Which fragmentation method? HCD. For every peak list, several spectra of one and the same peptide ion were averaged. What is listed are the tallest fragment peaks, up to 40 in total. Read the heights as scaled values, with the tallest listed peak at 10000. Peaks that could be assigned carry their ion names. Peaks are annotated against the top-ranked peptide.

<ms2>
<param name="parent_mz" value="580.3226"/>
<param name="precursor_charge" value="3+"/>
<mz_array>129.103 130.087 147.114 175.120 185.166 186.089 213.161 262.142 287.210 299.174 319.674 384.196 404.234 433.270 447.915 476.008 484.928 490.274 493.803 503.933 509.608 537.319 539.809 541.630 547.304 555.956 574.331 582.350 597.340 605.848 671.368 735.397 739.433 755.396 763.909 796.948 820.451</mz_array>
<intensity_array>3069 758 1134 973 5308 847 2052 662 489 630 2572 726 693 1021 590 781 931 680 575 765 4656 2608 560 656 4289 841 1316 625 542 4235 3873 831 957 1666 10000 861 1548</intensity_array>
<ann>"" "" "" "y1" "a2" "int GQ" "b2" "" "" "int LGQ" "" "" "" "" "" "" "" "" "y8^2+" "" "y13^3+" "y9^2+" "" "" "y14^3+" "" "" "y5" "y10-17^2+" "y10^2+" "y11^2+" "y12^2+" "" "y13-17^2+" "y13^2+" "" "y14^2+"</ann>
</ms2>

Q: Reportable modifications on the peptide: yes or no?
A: None.

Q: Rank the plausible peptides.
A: VLGQMHSLYKPRPGR, probability 99%